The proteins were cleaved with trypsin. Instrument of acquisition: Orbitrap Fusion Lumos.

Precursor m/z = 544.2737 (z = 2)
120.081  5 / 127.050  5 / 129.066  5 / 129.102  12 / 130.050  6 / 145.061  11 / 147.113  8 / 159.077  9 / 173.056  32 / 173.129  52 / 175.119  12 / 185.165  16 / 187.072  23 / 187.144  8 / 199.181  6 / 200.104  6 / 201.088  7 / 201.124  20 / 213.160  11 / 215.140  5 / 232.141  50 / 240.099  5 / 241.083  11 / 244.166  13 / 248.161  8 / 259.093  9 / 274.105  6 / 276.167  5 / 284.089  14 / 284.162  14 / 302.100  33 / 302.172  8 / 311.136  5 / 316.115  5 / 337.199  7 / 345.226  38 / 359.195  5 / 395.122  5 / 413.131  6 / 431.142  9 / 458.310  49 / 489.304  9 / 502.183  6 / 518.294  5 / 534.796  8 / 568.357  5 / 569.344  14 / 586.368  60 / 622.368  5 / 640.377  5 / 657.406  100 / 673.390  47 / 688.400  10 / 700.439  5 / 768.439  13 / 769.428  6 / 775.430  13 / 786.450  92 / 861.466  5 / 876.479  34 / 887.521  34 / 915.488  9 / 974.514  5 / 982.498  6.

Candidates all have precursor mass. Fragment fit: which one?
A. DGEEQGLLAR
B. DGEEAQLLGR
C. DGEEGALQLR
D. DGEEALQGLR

(B)
Matches (b and y ions) = 7 for A, 12 for B, 7 for C and 10 for D.

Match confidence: secure, 99%
What each peak is: y1 = 175.119, y2 = 232.141, y3 = 345.226, y4 = 458.310, y5 = 586.368, y6 = 657.406, y7 = 786.450, y8 = 915.488, b2 = 173.056, b3 = 302.100, b4 = 431.142, b5 = 502.183, y5-NH3 = 569.344, y6-NH3 = 640.377, y7-H2O = 768.439, y7-NH3 = 769.428, b3-H2O = 284.089, b4-H2O = 413.131, a2 = 145.061, a3 = 274.105, int GE-CO = 159.077, int GE = 187.072, int AQ = 200.104, int EA = 201.088, int EE-H2O = 241.083, int EE = 259.093, int GEE = 316.115